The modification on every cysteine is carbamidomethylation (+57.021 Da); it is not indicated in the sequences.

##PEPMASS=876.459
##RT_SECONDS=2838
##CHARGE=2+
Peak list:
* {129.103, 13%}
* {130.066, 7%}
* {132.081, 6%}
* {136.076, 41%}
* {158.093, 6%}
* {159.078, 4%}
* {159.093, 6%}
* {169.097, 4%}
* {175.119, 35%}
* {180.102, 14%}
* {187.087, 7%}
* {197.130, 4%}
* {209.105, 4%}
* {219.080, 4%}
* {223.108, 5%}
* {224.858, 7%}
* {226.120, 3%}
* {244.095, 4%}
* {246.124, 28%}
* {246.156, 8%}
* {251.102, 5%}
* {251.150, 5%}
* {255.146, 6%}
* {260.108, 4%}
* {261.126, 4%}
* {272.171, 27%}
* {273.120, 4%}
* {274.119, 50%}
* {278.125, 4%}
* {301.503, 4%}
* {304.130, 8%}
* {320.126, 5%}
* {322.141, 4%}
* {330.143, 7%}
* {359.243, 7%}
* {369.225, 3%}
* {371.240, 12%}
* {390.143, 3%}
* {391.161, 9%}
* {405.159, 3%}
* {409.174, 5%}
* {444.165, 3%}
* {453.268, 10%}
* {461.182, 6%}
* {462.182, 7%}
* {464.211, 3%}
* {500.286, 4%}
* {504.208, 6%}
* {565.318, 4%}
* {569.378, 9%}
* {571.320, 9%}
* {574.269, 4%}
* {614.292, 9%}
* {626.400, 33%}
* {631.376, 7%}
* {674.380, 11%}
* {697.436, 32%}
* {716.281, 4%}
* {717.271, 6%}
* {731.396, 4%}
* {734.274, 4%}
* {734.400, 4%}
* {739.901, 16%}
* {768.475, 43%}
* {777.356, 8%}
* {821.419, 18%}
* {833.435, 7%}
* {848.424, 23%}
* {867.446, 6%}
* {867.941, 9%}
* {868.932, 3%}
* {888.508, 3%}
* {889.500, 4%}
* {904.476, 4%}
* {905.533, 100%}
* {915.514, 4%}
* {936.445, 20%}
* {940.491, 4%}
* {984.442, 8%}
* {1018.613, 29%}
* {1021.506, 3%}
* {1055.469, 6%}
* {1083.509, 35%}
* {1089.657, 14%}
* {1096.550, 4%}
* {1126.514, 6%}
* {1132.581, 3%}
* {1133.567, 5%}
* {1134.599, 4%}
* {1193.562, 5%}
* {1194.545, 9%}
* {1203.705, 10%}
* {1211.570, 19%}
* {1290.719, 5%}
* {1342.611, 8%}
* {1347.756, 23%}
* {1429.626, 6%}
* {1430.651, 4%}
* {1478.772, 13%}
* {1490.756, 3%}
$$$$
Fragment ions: 175.12 [y1 +R] | 246.16 [y2 +A] | 359.24 [y3 +L] | 569.38 [y5 +PI] | 626.40 [y6 +G] | 697.44 [y7 +A] | 768.48 [y8 +A] | 905.53 [y9 +H] | 453.27 [y9++] | 1018.61 [y10 +I] | 1089.66 [y11 +A] | 1203.71 [y12 +N] | 1290.72 [y13 +S] | 1347.76 [y14 +G] | 674.38 [y14++] | 739.90 [y15++ +M] | 274.12 [b2 +SW] | 405.16 [b3 +M] | 462.18 [b4 +G] | 984.44 [b9] | 1055.47 [b10 +A] | 1126.51 [b11 +A] | 158.09 [y1-NH3] | 888.51 [y9-NH3] | 444.17 [b4-H2O] | 716.28 [b7-H2O] | 717.27 [b7-NH3] | 246.12 [a2] | 867.45 [prec-H2O++] | 867.94 [prec-NH3++] | 209.11 [internal HA] | 226.12 [internal AGP] | 251.15 [internal IH] | 273.12 [internal SNA] | 330.14 [internal GSNA] | 390.14 [internal MGSN] | 159.09 [imm. W]
Likeliest peptide: SWMGSNAIHAAGPILAR
Certainty: confident
Mods: none; Molecular formula: C77H122N24O21S; Calculated monoisotopic mass: 1750.8937 Da; Matched intensity: 53%; Bond coverage: 14 of 16; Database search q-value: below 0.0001; Measured neutral mass: 1750.903 Da; Order not shown by the fragments: S1-W2, P13-I14
Probable co-eluting peptide: ASYSMQFDSYAEVPR (2+), giving 159.08 [b2] | 272.17 [y2] | 322.14 [b3] | 371.24 [y3] | 409.17 [b4] | 500.29 [y4] | 571.32 [y5] | 821.42 [y7] | 936.45 [y8] | 1083.51 [y9] | 1211.57 [y10] | 1342.61 [y11]

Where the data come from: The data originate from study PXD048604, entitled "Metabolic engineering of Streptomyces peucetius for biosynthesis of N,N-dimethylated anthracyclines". The sample comes from Streptomyces peucetius subsp. caesius. Digestion: trypsin. The instrument was Q Exactive HF, and the fragmentation method was HCD.